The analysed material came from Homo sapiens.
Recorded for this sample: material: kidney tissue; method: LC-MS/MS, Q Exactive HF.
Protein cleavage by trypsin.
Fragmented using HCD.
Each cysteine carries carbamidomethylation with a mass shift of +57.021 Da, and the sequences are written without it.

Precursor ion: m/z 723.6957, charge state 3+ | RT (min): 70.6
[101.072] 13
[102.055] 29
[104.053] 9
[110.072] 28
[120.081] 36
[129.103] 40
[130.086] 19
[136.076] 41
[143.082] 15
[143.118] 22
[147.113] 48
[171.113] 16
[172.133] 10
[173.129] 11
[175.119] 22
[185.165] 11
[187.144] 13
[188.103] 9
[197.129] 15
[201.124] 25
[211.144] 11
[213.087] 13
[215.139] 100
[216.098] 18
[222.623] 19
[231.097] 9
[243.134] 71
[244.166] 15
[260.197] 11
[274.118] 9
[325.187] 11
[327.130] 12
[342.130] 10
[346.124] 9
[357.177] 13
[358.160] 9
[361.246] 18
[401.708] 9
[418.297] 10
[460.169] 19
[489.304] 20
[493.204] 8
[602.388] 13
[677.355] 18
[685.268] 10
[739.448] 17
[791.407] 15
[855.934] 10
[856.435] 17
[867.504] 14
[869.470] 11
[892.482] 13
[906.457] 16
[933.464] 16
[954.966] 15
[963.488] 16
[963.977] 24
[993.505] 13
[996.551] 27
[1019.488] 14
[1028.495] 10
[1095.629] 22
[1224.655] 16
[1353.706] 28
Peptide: LENTEDIEEVEQHIQTIK selected as M+1 [fairly high]
Mods: none | Matched intensity: 60% | Bonds covered: 14 of 17 | Source protein: Lysosomal cobalamin transport escort protein LMBD1 (LMBRD1, Q9NUN5) | Position in protein: 235-252 | Residues the ladder does not order: L1-E2, D6-I7, E9-V10
Matched peaks: 215.139 = a2+, 243.134 = b2+, 147.113 = y1+, 129.103 = y1-H2O+, 102.055 = imm. E, 110.072 = imm. H, 1353.706 = y11+, 996.551 = y8+, 489.304 = y4+, 130.086 = y1-NH3+, 460.169 = int NTED, 216.098 = int NT, 677.355 = y11++, 361.246 = y3+, 739.448 = y6+, 856.435 = y14++ M+1, 906.457 = y15++, 1224.655 = y10+, 954.966 = y16-NH3++, 791.407 = y13++, 867.504 = y7+, 1019.488 = y17-NH3++, 213.087 = int TE-H2O, 101.072 = imm. Q, 357.177 = b3+, 602.388 = y5+, 260.197 = y2+, 855.934 = y14++, 685.268 = b6-NH3+, 231.097 = int TE, 346.124 = int TED, 358.160 = int EDI, 188.103 = int NT-CO